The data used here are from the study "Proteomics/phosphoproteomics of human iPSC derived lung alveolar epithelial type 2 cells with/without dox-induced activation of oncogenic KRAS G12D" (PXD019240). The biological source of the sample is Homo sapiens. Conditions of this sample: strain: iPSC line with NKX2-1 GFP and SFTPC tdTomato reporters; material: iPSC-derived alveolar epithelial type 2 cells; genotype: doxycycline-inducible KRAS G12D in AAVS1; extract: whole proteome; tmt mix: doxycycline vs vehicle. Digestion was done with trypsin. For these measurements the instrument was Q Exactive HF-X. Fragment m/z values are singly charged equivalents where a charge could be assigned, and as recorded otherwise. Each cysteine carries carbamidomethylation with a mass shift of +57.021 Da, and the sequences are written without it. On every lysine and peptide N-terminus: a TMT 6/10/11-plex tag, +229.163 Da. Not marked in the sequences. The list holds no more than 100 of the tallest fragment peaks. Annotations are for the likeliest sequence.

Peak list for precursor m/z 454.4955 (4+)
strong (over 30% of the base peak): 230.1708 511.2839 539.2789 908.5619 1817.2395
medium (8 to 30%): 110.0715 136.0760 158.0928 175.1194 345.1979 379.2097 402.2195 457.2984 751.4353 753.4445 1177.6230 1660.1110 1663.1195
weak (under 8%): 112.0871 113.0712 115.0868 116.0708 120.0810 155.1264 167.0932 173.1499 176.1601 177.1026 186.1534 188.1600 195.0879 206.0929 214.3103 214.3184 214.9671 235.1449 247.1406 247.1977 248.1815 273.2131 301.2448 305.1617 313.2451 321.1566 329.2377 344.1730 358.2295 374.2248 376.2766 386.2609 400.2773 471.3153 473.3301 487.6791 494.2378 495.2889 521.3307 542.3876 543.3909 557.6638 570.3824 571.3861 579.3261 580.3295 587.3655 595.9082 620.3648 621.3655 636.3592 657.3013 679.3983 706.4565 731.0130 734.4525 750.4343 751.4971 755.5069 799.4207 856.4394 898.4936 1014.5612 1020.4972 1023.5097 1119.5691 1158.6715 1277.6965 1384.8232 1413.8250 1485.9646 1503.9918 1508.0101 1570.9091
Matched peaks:
110.0715 → imm H
112.0871 → imm R-NH3
120.0810 → imm F
136.0760 → imm Y
158.0928 → y1-NH3
175.1194 → y1
230.1708 → intact tag
305.1617 → y2-NH3
345.1979 → b1
374.2248 → a2
379.2097 → y3
402.2195 → b2
494.2378 → y4
511.2839 → a3
539.2789 → b3
636.3592 → int(KYD)
657.3013 → y5
799.4207 → int(YKYD)
1014.5612 → y6
1158.6715 → b6
1177.6230 → y7
Proposed sequence: N[Deamidated]GHVYKYDGFR
Estimated confidence: 0.99
Modified residues: deamidation on N1
Molecular formula: C78[13C]8H125N19[15N]2O22
Precursor mass error: +0.6 ppm
Bonds covered: 9 of 10
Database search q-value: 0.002
Organism: Homo sapiens
Order taken from the database: G9-F10